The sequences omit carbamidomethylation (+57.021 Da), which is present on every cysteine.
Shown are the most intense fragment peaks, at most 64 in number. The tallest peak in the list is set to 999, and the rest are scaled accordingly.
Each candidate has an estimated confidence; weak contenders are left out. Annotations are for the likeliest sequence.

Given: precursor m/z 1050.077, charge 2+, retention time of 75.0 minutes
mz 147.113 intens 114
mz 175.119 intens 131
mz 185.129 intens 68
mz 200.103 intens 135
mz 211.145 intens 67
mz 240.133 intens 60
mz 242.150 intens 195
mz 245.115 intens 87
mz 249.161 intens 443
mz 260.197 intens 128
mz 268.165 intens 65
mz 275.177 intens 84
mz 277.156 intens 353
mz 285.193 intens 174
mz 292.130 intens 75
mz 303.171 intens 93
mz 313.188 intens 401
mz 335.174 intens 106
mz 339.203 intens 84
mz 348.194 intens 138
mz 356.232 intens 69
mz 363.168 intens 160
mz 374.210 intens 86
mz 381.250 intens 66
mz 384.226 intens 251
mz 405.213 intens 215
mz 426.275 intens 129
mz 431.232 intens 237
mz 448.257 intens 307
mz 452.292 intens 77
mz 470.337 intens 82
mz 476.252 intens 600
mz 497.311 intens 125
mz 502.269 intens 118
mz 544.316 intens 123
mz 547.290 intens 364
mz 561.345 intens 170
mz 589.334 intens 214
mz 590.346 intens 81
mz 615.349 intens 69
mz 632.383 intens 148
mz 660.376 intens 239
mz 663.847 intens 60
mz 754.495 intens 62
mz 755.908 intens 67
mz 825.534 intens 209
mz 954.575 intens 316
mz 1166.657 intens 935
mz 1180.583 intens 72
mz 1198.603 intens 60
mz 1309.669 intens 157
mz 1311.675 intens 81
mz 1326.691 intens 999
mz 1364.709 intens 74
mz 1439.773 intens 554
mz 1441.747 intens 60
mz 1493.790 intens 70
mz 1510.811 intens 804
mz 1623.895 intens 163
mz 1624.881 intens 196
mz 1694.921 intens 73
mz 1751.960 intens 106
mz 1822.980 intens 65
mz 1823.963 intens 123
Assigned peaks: 147.113 = y1; 185.129 = internal LA; 200.103 = internal AGA; 211.145 = internal PL; 242.150 = internal LAG; 249.161 = a2; 260.197 = y2; 277.156 = b2; 313.188 = internal LAGA; 348.194 = b3; 405.213 = b4; 448.257 = a5; 470.337 = y4; 476.252 = b5; 561.345 = a6; 589.334 = b6; 632.383 = a7; 660.376 = b7; 663.847 = y12^2; 754.495 = y7; 755.908 = y14^2; 825.534 = y8; 954.575 = y9; 1166.657 = y11; 1309.669 = y12-17; 1326.691 = y12; 1439.773 = y13; 1493.790 = y14-17; 1510.811 = y14; 1623.895 = y15; 1694.921 = y16; 1751.960 = y17; 1822.980 = y18
First choice: YLAGAIAICPDEAGRAPLIK 99%
Bond coverage: 14 of 19 | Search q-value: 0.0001 | Source protein: Putative PQQ biosynthesis protein C (pqqC, Q1PYI1) | Residues: 57-76 | Residues whose order the peaks leave open: Y1-L2, P10-D11, G14-A16, P17-L18

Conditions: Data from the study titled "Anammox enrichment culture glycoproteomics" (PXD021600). The study's record names Candidatus Kuenenia stuttgartensis and Candidatus Brocadia sapporoensis. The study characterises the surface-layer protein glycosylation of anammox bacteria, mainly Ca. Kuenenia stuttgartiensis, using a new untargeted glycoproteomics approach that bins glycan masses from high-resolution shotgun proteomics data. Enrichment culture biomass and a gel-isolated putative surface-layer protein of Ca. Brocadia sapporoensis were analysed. Bead-beating lysis, TCA precipitation, reduction/alkylation, trypsin digestion, HLB desalting, optional ZIC glycopeptide enrichment or in-gel digestion; nanoLC C18 on Q Exactive Plus, DDA top10 (MS2 17K or 140K resolution). The sample: material: enrichment culture biomass. Digestion enzyme: trypsin. Note that fragmentation was by HCD.